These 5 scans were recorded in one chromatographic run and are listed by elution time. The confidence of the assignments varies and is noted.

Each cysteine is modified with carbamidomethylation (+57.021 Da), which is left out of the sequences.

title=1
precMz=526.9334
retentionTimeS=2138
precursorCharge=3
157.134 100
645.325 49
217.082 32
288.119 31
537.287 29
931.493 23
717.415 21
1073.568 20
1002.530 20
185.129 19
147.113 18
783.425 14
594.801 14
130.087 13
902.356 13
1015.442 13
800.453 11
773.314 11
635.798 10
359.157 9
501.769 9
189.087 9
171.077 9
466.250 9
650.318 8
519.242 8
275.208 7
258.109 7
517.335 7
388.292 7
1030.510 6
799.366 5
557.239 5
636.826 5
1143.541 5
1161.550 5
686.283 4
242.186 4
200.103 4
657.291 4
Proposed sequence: none found
Precursor neutral mass: 1577.778 Da

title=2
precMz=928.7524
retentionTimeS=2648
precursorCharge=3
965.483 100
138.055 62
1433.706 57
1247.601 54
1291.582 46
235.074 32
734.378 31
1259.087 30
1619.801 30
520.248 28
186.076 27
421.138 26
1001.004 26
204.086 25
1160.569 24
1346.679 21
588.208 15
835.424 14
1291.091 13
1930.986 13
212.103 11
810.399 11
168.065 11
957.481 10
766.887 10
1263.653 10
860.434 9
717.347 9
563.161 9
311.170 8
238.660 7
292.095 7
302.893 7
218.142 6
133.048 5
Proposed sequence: unidentified
Precursor neutral mass: 2783.235 Da

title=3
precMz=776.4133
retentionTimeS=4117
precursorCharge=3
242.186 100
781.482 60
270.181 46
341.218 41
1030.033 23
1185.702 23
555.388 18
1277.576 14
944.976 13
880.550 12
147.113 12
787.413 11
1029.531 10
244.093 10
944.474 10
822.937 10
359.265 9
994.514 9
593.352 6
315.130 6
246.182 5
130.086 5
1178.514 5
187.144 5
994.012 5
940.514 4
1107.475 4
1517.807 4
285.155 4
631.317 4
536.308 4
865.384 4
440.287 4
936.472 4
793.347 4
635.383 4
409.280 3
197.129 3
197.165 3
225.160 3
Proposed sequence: unknown
Precursor neutral mass: 2326.218 Da

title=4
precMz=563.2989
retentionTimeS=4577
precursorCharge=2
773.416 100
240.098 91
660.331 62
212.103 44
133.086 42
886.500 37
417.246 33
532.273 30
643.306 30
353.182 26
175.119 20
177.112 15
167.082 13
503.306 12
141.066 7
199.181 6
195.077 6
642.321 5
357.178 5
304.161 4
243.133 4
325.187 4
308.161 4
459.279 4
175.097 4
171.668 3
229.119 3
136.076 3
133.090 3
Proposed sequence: (pyro)-QLQLQVEER (low, 50%)
Precursor neutral mass: 1124.583 Da
Annotation:
175.119 → y1
229.119 → internal-VE
304.161 → y2
325.187 → a3
353.182 → b3
357.178 → internal-QVE
532.273 → y4
642.321 → y5-H2O
643.306 → y5-NH3
660.331 → y5
773.416 → y6

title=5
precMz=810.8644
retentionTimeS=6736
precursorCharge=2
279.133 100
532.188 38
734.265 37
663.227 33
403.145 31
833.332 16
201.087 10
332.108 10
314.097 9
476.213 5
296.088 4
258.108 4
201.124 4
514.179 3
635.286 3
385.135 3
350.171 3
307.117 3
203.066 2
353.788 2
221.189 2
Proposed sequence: none found
Precursor neutral mass: 1619.714 Da

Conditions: This sample is of Mus musculus origin. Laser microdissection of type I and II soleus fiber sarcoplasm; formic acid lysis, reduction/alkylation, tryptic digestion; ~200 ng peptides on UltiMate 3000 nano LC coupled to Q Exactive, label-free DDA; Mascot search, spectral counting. Sample conditions: material: soleus muscle fiber sarcoplasm, laser-microdissected; extract: tryptic digest. Protease: trypsin. Instrument for these spectra: Q Exactive.